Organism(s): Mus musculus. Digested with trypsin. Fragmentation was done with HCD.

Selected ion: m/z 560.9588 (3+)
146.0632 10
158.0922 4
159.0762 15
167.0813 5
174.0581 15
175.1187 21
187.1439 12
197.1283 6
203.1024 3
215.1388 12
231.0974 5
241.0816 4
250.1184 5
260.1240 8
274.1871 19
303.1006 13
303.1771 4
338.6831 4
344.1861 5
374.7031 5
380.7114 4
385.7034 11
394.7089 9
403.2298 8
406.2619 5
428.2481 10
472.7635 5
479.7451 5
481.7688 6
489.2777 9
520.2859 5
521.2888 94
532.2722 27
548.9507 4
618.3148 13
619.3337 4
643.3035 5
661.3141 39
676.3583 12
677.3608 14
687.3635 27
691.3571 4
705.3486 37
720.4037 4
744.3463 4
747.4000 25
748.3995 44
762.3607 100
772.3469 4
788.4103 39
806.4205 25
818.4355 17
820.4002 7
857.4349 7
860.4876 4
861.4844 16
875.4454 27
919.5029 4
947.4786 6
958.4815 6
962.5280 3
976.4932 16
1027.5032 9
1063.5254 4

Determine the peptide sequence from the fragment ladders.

Given a precursor m/z of 560.9588 and a charge of 3+, the neutral mass equals 1679.855 Da.

y ladder as read from the C-terminus, with water plus a proton (19.018) as the base:
y1 175.1187: +156.1009 = R
y2 274.1871: +99.0684 = V
y3 403.2298: +129.0427 = E
y4 532.2722: +129.0424 = E
y5 661.3141: +129.0419 = E
y6 762.3607: +101.0466 = T
y7 875.4454: +113.0847 = L/I
y8 976.4932: +101.0478 = T
y9 1063.5254: +87.0322 = S
Whole peptide (MH+) minus the last y ion: 617.34 = a gap, left open

Starting from a proton (1.007), the b series reads from the N-terminus:
b1 406.2619: +405.2546 = T with the terminal +304.21
b2 521.2888: +115.0269 = D
b? 806.4205: +285.1317 = a mass that would fit E + R, or V + W
b? 919.5029: +113.0824 = L/I

Given the precursor mass, the b ion at 521.2888 and the y ion at 1063.5254 break bonds that are 97.05 apart: P

Record: peptide [TMTpro]-TDPSTLTEEEVR, matched; mass 1679.854 Da, calculated. The steps do not tell L from I, so the letters chosen there are not shown by the ladders.

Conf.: 0.99
Matched peaks: 158.0922: y1-17, 175.1187: y1, 187.1439: int(TL-28), 197.1283: int(TL-18), 203.1024: int(TE-28), 215.1388: int(TL), 231.0974: int(TE), 274.1871: y2, 403.2298: y3, 406.2619: b1, 479.7451: y8-18^2, 521.2888: b2, 532.2722: y4, 643.3035: y5-18, 661.3141: y5, 687.3635: b4-18, 744.3463: y6-18, 762.3607: y6, 788.4103: b5-18, 806.4205: b5, 857.4349: y7-18, 875.4454: y7, 919.5029: b6, 958.4815: y8-18, 976.4932: y8, 1063.5254: y9